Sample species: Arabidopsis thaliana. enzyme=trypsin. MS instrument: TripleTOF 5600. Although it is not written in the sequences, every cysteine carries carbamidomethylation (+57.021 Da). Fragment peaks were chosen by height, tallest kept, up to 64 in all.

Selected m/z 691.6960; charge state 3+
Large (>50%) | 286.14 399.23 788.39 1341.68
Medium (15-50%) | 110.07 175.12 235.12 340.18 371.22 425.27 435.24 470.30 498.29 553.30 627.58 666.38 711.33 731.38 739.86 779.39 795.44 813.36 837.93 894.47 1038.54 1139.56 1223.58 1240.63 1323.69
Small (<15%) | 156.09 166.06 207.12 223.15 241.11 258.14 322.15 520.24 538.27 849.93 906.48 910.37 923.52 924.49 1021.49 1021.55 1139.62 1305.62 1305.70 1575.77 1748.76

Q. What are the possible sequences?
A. N[Deamidated]GLLVPHTTTDQELQHLR (90%)

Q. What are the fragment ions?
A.
175.12: y1
425.27: y3
795.44: y6
923.52: y7
1038.54: y8
1139.56: y9
1240.63: y10
1341.68: y11
739.86: y12^2
1575.77: y13
788.39: y13^2
837.93: y14^2
894.47: y15^2
286.14: b3
399.23: b4
498.29: b5
906.48: y7-NH3
1021.49: y8-NH3
1223.58: y10-NH3
1323.69: y11-H2O
779.39: y13-H2O^2
258.14: a3
470.30: a5
235.12: internal PH
110.07: imm(H)

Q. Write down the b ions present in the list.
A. b3, b4 and b5.

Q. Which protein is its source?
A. Eukaryotic translation initiation factor 6-2 (EIF6-2, Q9M060), residues 68 to 85.